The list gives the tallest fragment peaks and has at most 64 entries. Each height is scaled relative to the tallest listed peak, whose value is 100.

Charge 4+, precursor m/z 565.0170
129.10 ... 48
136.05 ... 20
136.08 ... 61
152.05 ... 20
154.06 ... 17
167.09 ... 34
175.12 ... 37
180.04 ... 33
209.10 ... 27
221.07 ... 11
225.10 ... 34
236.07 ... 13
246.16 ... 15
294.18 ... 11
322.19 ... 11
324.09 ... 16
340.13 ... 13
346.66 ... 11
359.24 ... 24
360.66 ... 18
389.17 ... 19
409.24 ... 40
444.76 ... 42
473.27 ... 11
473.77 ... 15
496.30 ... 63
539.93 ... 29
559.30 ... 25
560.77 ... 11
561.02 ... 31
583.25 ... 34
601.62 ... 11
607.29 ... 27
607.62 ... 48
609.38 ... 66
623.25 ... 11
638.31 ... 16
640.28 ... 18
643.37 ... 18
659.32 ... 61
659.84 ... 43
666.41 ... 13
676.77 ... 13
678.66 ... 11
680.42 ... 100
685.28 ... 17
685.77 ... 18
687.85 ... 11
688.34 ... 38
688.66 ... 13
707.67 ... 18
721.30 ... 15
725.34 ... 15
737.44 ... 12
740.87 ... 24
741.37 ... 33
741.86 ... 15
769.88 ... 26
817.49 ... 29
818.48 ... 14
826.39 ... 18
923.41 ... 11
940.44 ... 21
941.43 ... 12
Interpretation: HSGVSDH(cam)YAENDAHALHLAR
Estimated probability: 60%
Alternative assignments: HSGVSDHYAE(cam)NDAHALHLAR (5%)
Annotated peaks (top candidate): 175.12 [y(1)], 246.16 [y(2)], 359.24 [y(3)], 496.30 [y(4)], 609.38 [y(5)], 680.42 [y(6)], 817.49 [y(7)], 409.24 [y(7)²⁺], 444.76 [y(8)²⁺], 559.30 [y(10)²⁺], 740.87 [y(13)²⁺], 225.10 [b(2)], 583.25 [b(6)], 389.17 [b(7)²⁺], 209.10 [int(AH)], 322.19 [int(HAL)], 136.08 [imm(Y)], 741.37 [y(13)²⁺+i]

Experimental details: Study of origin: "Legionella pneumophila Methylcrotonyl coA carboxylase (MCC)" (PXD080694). The study's record names Legionella pneumophila subsp. pneumophila and Legionella pneumophila subsp. pneumophila str. Philadelphia 1. StrepXT affinity purification, SDS-PAGE, gel band excision, digestion, LC-MS/MS on Orbitrap Exploris 240. Conditions of this sample: strain: Philadelphia 1 (ATCC 33152); extract: StrepXT affinity purification, SDS-PAGE gel band. The proteins underwent trypsin digestion. MS instrument: Orbitrap Exploris 240.